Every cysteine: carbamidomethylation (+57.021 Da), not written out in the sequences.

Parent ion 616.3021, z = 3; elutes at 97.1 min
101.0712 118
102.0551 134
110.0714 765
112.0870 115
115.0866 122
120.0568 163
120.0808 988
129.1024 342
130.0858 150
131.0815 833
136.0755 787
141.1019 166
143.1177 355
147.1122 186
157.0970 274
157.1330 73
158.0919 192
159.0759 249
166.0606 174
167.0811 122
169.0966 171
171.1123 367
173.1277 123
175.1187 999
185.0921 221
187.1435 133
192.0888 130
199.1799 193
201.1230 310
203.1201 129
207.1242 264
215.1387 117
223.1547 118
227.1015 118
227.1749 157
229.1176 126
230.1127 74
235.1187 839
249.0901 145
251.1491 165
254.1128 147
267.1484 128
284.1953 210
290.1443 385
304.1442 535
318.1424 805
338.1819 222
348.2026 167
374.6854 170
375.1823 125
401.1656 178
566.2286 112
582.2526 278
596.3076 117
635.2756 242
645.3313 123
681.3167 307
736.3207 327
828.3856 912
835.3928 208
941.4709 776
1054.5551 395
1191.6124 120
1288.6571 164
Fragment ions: 102.0551 [Imm-E], 110.0714 [Imm-H], 112.0870 [Imm-R-NH3], 120.0808 [Imm-F], 131.0815 [a2], 136.0755 [Imm-Y], 141.1019 [int AP-CO], 157.0970 [int PS-CO], 158.0919 [y1-NH3], 159.0759 [b2], 167.0811 [int PS-H2O], 169.0966 [int AP], 175.1187 [y1], 185.0921 [int PS], 199.1799 [int LI-CO], 207.1242 [int PH-CO], 223.1547 [int HL-CO], 227.1015 [int EP], 227.1749 [int LI], 235.1187 [int PH], 251.1491 [int HL], 290.1443 [y2], 348.2026 [int PHL], 401.1656 [int PSSE], 582.2526 [y4], 596.3076 [y9 2+], 635.2756 [int PSSEPH], 681.3167 [y5], 828.3856 [y6], 941.4709 [y7], 1054.5551 [y8], 1191.6124 [y9], 1288.6571 [y10]
Rank 1: SAPSSEPHLIFVYEDR [near certain]
Mods: none; Chemical formula: C83H123N21O27; Calculated monoisotopic mass: 1845.8897 Da; Cleavages seen: 10 of 15; Protein: Paired amphipathic helix protein Sin3b (SIN3B, O75182); Protein's organism: Homo sapiens; Observed mass: 1845.884 Da

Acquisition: Sample from Homo sapiens. Conditions of this sample: strain: HUVEC (primary human umbilical vein endothelial cells); material: endothelial cells; treatment: interleukin 1-beta; extract: nuclear protein fraction; method: label-free DDA, Q Exactive. Digestion was done with trypsin. Dissociation method: HCD.